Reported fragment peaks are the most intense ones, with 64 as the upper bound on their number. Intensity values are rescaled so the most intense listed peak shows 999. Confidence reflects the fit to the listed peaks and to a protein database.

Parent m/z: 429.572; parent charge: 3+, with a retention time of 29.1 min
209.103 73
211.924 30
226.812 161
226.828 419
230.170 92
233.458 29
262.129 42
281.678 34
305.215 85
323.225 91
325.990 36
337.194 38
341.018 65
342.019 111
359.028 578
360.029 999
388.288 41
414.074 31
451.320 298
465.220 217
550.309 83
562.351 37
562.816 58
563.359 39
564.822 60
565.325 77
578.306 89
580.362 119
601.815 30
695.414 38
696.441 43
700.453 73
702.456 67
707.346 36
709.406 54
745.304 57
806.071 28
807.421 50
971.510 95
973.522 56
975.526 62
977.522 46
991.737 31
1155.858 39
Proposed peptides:
1. HAAQGLEEK(tmtpro) (99%)
Chemical formula: C49[13C]7H92N14[15N]2O18
Calculated mass: 1285.6951 Da
Share of listed intensity explained: 24%
Bond coverage: 5 of 8
Annotated peaks: 209.103 is b2, 262.129 is b3-H2O, 281.678 is y2-H2O^2, 305.215 is tag ion, 451.320 is y1, 465.220 is b5, 550.309 is a6, 562.351 is y2-H2O, 578.306 is b6, 580.362 is y2, 707.346 is b7, 709.406 is y3

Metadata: enzyme=trypsin. Note that the instrument was Orbitrap Fusion Lumos.